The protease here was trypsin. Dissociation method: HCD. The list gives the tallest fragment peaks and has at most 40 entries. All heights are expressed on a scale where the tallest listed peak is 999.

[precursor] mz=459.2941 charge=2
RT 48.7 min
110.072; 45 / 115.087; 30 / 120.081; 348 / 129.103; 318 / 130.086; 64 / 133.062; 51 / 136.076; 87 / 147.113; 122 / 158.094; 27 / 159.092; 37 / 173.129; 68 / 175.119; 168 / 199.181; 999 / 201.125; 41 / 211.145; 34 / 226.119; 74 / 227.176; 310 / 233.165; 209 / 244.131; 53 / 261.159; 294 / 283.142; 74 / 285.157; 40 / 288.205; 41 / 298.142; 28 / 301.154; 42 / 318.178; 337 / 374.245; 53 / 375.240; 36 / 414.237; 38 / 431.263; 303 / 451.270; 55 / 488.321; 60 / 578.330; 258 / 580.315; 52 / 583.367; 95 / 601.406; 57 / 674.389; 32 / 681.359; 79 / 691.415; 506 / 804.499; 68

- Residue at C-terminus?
  Lysine, written K.

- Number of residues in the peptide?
  It contains 8 residues.

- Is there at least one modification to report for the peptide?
  None to report.

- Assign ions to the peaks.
  199.181 -> a2, 691.415 -> y6, 120.081 -> immonium F, 318.178 -> y3, 129.103 -> y1-H2O, 227.176 -> b2, 431.263 -> y4, 261.159 -> y2, 578.330 -> y5, 147.113 -> y1, 804.499 -> y7, 130.086 -> y1-NH3, 244.131 -> y2-NH3, 374.245 -> int(ILF), 301.154 -> y3-NH3, 285.157 -> int(LGN), 414.237 -> y4-NH3, 674.389 -> y6-NH3

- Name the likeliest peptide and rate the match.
  LILFLGNK
Certainty: high

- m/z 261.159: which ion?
  The peak at m/z 261.159 is y2: the last 2 residues (NK), charge 1+.

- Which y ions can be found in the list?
  y1, y2, y3, y4, y5, y6 and y7.

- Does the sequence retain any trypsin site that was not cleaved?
  No missed sites.

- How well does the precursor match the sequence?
  Theory gives m/z 459.2946; the error is then -1.0 ppm.